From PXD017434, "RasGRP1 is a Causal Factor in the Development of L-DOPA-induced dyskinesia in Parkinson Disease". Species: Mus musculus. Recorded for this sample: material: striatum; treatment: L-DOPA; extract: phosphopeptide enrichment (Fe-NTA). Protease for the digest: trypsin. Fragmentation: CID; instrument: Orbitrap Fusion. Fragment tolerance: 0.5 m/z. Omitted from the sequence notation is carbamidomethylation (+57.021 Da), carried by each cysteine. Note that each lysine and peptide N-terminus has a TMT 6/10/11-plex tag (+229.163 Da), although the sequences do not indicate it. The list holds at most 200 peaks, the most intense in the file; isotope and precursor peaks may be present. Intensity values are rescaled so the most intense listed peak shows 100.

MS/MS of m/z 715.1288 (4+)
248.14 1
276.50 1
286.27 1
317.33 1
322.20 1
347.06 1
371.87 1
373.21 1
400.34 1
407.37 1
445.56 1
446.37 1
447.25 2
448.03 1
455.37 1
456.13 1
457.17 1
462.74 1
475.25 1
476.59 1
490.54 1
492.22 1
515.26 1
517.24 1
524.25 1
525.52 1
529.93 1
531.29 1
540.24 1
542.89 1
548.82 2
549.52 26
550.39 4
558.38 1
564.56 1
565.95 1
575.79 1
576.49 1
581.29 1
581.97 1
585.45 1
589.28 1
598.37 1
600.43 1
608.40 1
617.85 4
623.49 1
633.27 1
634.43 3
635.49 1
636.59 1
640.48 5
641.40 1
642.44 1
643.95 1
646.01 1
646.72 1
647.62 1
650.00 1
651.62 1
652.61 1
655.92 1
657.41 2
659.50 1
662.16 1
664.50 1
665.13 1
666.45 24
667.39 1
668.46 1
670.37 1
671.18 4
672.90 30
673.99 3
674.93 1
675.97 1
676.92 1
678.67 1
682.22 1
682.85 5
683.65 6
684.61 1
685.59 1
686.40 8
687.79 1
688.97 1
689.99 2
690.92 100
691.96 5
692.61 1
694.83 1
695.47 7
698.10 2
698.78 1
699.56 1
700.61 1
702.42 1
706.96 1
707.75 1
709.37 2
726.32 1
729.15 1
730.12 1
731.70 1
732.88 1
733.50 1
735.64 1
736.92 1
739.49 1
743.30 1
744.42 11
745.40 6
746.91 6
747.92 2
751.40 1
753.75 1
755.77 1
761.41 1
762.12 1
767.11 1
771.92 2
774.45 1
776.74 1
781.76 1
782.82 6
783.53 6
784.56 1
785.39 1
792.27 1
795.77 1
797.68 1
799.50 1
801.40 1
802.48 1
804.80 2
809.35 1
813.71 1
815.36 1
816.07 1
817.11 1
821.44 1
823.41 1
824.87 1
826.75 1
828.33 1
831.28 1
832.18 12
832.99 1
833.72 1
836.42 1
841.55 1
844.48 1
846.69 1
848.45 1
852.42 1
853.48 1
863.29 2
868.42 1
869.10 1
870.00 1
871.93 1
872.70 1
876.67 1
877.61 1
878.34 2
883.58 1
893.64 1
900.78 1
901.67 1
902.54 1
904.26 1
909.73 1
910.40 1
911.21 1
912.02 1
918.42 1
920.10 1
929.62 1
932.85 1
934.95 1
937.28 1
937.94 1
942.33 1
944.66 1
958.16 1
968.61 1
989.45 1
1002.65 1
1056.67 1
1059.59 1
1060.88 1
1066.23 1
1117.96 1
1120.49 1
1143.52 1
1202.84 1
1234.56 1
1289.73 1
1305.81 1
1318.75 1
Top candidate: SPGEAKS[Phospho]PAEPKS[Phospho]PAEAK, secure
Modifications: phosphorylation on S7 and phosphorylation on S13 | Molecular formula: C108[13C]16H207N25[15N]4O42P2 | Monoisotopic mass: 2856.4847 Da | Error: +0.5 ppm | Explained intensity: 52% | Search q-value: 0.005 | From protein: Neurofilament heavy polypeptide (Nefh, P19246) | Protein positions: 679-696 | Organism: Mus musculus | Stretches of unproven order: S1-A5, K6-S7, P8-A9, P11-S13, P14-K18
Assignments:
  690.92 p-H3PO4 4+
  672.90 b13-H3PO4 3+
  549.52 b7-H3PO4 2+
  832.18 y11 2+
  744.42 y5
  745.40 y5 M+1
  683.65 y8 2+
  682.85 b9 2+
  671.18 b5
  634.43 y8-H3PO4 2+
  698.10 b10-H3PO4 2+